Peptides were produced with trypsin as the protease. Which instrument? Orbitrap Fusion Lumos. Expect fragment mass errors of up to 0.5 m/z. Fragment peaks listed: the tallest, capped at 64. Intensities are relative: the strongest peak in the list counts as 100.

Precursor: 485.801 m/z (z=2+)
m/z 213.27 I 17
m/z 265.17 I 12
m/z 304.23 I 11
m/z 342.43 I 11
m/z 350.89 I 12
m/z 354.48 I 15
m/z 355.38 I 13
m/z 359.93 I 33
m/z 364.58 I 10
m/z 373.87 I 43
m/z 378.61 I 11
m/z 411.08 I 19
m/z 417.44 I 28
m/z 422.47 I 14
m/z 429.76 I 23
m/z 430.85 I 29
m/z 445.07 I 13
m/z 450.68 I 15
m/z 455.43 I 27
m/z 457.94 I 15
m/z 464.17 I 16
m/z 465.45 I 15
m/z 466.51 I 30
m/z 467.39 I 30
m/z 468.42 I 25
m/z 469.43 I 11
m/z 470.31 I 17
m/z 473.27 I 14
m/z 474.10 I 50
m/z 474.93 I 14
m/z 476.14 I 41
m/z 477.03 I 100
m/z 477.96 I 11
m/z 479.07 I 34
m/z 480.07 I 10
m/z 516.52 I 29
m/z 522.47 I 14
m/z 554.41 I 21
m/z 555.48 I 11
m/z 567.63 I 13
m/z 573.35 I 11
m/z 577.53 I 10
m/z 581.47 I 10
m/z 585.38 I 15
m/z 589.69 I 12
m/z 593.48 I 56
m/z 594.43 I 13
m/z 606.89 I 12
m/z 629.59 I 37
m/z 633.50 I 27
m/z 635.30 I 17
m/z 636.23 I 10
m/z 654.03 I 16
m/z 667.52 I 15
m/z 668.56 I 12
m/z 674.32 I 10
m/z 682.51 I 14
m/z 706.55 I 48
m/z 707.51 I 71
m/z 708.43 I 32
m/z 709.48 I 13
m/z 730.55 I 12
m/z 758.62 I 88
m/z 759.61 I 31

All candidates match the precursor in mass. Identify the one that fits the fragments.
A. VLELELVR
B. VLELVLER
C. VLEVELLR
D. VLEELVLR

Best fit: B
b and y ions matched to peaks: 6 for A, 10 for B, 4 for C and 4 for D.

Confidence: 0.99
Peak identities:
precursor-H2O++: 477.03
y6: 758.62
y5: 629.59
y6 iso1: 759.61
y4: 516.52
y3: 417.44
b4: 455.43
b5: 554.41
b2: 213.27
b6: 667.52
y2: 304.23
b3: 342.43